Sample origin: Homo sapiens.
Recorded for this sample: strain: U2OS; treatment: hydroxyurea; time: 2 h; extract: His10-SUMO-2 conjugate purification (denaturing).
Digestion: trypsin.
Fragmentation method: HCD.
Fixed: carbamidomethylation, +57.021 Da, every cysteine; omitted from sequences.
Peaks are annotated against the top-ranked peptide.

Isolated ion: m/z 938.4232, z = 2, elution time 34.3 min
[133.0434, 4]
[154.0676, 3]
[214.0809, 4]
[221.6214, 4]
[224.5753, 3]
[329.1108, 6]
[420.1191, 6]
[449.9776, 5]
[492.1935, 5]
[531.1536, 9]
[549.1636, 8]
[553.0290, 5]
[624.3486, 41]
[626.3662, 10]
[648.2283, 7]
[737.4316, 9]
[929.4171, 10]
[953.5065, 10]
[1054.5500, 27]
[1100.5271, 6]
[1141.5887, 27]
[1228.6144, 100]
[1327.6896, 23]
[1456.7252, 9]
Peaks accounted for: 624.3486 -> y5 | 737.4316 -> y6 +I | 953.5065 -> y8 +SE | 1054.5500 -> y9 +T | 1141.5887 -> y10 +S | 1228.6144 -> y11 +S | 1327.6896 -> y12 +V | 1456.7252 -> y13 +E | 420.1191 -> b4 | 549.1636 -> b5 +E | 648.2283 -> b6 +V | 531.1536 -> b5-H2O | 929.4171 -> parent-H2O(2+) | 133.0434 -> imm. C(cam)
Possible sequences:
1) SGCDEVSSTSEIGTRYK - 99%
Elemental formula: C75H122N22O32S
Calculated mass: 1874.8316 Da
Protein: Zinc finger protein 106 (ZNF106, Q9H2Y7)
Position in protein: 1470-1486
Protein's organism: Homo sapiens